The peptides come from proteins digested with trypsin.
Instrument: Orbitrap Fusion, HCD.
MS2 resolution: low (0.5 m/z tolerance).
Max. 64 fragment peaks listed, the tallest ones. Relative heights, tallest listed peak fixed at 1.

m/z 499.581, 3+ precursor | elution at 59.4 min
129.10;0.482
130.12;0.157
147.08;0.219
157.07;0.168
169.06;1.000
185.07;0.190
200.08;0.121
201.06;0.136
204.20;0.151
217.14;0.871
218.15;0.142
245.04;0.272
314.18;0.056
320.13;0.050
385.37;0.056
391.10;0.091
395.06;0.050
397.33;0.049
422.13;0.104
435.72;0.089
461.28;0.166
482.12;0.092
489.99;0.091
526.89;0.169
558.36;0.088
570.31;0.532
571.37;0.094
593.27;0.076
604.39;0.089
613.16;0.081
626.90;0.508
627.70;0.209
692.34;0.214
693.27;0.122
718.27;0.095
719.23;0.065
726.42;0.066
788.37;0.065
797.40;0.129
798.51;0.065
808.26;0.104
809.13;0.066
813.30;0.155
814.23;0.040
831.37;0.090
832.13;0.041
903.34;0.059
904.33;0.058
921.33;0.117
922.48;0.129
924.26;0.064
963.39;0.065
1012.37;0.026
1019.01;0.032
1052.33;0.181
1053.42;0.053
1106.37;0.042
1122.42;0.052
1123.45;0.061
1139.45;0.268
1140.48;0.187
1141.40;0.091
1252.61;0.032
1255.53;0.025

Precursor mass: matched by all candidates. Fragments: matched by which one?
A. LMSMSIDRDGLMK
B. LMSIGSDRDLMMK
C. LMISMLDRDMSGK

Selected: C, LMISMLDRDMSGK.

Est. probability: 99%
Peak annotations: 217.14 [a2] | 570.31 [y10²⁺] | 626.90 [y11²⁺] | 129.10 [y1-H2O] | 245.04 [b2] | 1139.45 [y10] | 147.08 [y1] | 692.34 [y12²⁺] | 1140.48 [y10 iso1] | 1052.33 [y9] | 526.89 [y9²⁺] | 461.28 [y8²⁺] | 204.20 [y2] | 921.33 [y8] | 808.26 [y7] | 422.13 [y4] | 809.13 [y7 iso1] | 903.34 [y8-H2O] | 1053.42 [y9 iso1] | 1122.42 [y10-NH3] | 1252.61 [y11]